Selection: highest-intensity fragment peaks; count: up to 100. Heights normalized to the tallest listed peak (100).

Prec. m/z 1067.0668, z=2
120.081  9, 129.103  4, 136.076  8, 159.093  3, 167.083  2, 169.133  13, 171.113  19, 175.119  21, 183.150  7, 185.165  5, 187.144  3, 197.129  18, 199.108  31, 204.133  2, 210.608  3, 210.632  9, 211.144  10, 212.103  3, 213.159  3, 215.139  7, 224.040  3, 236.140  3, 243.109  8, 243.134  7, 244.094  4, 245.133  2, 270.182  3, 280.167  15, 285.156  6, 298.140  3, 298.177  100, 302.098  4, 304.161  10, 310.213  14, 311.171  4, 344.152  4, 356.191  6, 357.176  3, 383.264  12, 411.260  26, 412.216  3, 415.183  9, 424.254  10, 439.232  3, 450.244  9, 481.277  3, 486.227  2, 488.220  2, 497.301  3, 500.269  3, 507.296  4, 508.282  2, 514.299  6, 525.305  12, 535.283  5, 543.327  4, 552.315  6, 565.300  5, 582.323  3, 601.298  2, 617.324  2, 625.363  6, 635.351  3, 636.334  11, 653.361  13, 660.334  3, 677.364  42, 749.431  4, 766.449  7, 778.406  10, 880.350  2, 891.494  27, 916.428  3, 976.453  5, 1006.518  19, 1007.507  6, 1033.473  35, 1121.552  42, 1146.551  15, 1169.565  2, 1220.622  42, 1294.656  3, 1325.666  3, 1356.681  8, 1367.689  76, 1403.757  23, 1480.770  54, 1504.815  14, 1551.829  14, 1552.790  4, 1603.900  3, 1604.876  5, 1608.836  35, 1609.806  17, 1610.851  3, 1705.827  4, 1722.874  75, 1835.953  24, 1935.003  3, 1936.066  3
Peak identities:
ion	m/z
y1 +R	175.119
y2 +E	304.161
y5 +PYI	677.364
y6 +T	778.406
y7 +L	891.494
y8 +D	1006.518
y9 +D	1121.552
y10 +V	1220.622
y11 +F	1367.689
y12 +L	1480.770
y13 +A	1551.829
y14 +G	1608.836
y15 +N	1722.874
y16 +I	1835.953
y17 +V	1935.003
b2 +TP	199.108
b3 +V	298.177
b4 +I	411.260
b5 +N	525.305
b6 +G	582.323
b7 +A	653.361
b8 +L	766.449
y5-NH3	660.334
y15-NH3	1705.827
b3-H2O	280.167
b5-H2O	507.296
b5-NH3	508.282
b6-NH3	565.300
b7-H2O	635.351
b7-NH3	636.334
b8-NH3	749.431
a2	171.113
a3	270.182
a4	383.264
PV-CO internal	169.133
VI-CO internal	185.165
LT-CO internal	187.144
PV internal	197.129
VI internal	213.159
LT internal	215.139
NGA internal	243.109
IE internal	243.134
ING internal	285.156
PVI internal	310.213
INGA internal	356.191
PVIN internal	424.254
PVING internal	481.277
PVINGA internal	552.315
imm(F)	120.081
imm(Y)	136.076
Top hit: TPVINGALFVDDLTPYIER
Estimated confidence: 0.99
Elemental formula: C98H153N23O30
Calculated mass: 2132.1154 Da
Precursor mass error: +1.7 ppm
Bonds covered: 15 of 18
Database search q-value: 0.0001
Protein: Mannitol-1-phosphate 5-dehydrogenase (mtlD, P42957)
Observed mass: 2132.119 Da

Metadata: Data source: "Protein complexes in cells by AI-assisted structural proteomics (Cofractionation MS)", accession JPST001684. The sample under study is from Bacillus subtilis subsp. subtilis str. 168. Sample details: strain: 168. The proteins were cleaved with trypsin. Analysis was carried out on Q Exactive.